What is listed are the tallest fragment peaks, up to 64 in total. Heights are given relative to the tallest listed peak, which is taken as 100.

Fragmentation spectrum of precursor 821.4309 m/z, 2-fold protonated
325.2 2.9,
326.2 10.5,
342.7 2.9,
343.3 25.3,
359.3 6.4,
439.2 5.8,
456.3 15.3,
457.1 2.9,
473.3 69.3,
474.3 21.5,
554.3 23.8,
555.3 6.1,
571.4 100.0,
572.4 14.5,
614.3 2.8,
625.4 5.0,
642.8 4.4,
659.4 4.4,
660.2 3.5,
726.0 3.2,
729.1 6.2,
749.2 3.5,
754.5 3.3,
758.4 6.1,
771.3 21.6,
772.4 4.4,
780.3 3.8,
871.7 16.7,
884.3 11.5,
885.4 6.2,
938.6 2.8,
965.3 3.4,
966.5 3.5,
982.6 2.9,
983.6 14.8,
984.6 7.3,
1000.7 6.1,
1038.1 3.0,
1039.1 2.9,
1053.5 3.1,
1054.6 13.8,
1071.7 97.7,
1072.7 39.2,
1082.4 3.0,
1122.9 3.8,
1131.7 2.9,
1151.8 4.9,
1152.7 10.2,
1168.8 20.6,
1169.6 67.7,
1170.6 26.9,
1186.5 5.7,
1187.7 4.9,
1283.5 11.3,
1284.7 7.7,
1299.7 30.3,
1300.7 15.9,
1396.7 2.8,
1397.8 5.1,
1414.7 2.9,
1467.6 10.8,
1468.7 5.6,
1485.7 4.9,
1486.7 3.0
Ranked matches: {"RADLDAQ[Deamidated]LVADNIAR": 0.98}
Mods: deamidation on Q7
Calculated monoisotopic mass: 1640.8482 Da
Bond coverage: 13 of 14
Protein's organism: Bacillus subtilis
Neutral mass: 1640.847 Da
Residues whose order the peaks leave open: I13-A14
Labelled peaks: b3-H2O 325.2; b3-NH3 326.2; b3 343.3; y3 359.3; b4-NH3 439.2; b4 456.3; b4 iso1 457.1; y4 473.3; y4 iso1 474.3; b5-NH3 554.3; b5-NH3 iso1 555.3; b5 571.4; b5 iso1 572.4; a6 614.3; b6-NH3 625.4; y6 659.4; b7-NH3 754.5; y7 758.4; b7 771.3; b7 iso1 772.4; y8 871.7; b8 884.3; b8 iso1 885.4; b9-NH3 966.5; y9-H2O 982.6; b9 983.6; b9 iso1 984.6; y9 1000.7; y10-H2O 1053.5; b10 1054.6; y10 1071.7; y10 iso1 1072.7; b11-NH3 1152.7; b11 1169.6; b11 iso1 1170.6; y11 1186.5; y11 iso1 1187.7; b12 1283.5; b12 iso1 1284.7; y12 1299.7; y12 iso1 1300.7; y13-NH3 1397.8; y13 1414.7; b14 1467.6; y14 1485.7; y14 iso1 1486.7

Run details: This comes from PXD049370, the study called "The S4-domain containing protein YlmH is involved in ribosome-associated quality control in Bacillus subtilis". Taxon: Bacillus subtilis subsp. subtilis str. 168. Experimental condition: strain: 168; material: cells; medium: LB; extract: anti-FLAG affinity pull-down, in-gel tryptic digest. Digest: trypsin. These spectra were measured on Q Exactive Plus. Fragment masses are of low resolution, good to about 0.5 m/z.